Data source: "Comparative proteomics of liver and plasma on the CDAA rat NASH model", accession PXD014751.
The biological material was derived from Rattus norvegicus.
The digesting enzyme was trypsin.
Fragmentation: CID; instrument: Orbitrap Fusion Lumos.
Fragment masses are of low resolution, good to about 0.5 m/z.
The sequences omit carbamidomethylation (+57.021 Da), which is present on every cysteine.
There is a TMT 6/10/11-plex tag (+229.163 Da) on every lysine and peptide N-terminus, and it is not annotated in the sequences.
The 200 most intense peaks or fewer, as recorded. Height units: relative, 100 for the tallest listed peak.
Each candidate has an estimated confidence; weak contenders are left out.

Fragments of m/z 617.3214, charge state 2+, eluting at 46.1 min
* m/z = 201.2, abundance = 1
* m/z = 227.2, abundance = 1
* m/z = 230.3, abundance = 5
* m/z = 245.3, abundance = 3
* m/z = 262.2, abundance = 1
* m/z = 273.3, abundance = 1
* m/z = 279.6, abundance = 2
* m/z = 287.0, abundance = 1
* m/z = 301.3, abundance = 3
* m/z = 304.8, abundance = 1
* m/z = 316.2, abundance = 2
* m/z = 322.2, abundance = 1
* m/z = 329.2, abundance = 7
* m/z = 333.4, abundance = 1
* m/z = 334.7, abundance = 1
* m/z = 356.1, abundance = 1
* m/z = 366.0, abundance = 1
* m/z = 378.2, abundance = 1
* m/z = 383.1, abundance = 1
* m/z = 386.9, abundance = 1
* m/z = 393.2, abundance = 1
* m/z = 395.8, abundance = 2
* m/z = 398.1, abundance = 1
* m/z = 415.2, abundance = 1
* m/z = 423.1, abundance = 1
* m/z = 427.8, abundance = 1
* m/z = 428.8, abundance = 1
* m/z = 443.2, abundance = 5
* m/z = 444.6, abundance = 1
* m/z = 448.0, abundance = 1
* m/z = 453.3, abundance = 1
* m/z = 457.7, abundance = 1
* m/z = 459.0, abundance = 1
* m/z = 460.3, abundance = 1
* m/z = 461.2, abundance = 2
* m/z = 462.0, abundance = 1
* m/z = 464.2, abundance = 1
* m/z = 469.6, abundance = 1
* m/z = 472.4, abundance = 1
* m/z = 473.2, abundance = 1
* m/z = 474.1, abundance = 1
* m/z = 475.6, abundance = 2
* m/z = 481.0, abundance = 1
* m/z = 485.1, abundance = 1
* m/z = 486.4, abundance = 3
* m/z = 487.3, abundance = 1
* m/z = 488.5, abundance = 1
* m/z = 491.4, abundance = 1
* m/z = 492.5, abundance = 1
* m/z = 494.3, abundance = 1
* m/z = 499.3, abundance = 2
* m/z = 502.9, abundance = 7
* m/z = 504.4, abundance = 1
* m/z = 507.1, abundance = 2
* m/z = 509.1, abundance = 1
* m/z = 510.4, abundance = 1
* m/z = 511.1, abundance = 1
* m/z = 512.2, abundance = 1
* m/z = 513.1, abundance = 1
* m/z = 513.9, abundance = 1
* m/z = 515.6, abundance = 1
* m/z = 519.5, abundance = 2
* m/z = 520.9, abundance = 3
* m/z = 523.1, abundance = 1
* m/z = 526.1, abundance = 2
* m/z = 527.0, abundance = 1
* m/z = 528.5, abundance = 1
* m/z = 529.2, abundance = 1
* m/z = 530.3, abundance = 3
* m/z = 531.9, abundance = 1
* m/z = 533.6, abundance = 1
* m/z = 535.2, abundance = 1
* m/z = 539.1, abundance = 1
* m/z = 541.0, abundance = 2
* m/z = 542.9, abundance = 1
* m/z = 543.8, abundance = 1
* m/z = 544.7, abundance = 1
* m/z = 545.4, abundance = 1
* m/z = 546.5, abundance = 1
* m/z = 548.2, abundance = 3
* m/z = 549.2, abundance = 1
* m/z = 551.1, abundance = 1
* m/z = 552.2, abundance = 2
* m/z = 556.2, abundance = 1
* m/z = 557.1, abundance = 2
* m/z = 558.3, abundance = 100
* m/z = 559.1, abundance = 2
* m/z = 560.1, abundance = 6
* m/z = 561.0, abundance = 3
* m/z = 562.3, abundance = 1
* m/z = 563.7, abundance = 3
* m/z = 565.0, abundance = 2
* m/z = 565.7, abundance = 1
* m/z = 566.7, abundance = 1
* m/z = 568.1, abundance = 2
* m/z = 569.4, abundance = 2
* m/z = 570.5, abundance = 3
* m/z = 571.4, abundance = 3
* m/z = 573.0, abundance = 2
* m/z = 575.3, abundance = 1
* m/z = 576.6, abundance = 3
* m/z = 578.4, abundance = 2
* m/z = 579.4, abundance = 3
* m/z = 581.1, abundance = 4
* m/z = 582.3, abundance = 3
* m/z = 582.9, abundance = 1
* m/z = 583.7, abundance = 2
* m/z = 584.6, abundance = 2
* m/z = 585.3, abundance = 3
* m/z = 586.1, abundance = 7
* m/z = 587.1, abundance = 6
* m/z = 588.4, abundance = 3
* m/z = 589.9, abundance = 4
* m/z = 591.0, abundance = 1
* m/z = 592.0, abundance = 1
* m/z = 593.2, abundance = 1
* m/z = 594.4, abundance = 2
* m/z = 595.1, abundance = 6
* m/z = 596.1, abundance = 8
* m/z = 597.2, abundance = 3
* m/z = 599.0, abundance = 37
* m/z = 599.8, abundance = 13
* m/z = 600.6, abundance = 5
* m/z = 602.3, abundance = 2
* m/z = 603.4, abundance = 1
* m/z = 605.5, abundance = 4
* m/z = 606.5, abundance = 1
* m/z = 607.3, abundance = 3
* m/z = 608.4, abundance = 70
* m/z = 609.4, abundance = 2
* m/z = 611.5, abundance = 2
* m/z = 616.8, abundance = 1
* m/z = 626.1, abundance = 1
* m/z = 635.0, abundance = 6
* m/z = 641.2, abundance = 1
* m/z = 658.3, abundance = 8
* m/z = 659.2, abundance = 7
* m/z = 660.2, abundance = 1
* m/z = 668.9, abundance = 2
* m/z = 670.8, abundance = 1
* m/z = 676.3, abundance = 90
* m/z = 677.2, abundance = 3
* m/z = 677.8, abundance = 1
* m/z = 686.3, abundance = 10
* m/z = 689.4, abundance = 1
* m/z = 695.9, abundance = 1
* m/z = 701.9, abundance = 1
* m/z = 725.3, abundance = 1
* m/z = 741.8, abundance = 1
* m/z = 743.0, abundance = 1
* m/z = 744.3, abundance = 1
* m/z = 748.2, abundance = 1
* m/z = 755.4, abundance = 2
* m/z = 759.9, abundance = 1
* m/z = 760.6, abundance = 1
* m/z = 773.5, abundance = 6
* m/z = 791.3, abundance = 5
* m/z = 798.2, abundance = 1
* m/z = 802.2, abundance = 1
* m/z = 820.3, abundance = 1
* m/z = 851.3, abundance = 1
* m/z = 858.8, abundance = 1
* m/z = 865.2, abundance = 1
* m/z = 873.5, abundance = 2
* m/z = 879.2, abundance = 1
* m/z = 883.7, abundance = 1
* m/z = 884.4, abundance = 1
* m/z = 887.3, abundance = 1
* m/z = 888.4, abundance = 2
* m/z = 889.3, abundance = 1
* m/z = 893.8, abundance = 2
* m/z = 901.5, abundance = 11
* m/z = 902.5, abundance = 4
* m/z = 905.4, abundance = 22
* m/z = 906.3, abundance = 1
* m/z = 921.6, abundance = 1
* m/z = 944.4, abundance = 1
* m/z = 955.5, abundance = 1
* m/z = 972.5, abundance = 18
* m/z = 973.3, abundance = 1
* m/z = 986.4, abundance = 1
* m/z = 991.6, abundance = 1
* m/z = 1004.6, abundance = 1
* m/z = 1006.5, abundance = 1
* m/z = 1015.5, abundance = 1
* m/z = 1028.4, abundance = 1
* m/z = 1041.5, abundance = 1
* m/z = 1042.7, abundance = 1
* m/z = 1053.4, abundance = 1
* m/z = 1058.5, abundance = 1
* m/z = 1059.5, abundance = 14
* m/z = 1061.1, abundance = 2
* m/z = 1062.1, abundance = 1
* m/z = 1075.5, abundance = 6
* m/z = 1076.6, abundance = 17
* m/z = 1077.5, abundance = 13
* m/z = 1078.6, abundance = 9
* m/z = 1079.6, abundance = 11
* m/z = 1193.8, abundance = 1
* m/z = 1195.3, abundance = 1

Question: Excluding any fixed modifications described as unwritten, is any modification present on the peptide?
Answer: No modification to report.

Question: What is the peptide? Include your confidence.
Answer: VNDQSQASR
P(correct): 99%
Next best: none in contention

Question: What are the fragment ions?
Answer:
301.3  a1
316.2  y3-NH3
329.2  b1
548.2  y5
549.2  y5 13C
558.3  b3
559.1  b3 13C
608.4  prec-H2O^2
676.3  y6
677.2  y6 13C
686.3  b4
755.4  b5-H2O
791.3  y7
901.5  b6
902.5  b6 13C
905.4  y8
906.3  y8 13C
972.5  b7
973.3  b7 13C
1059.5  b8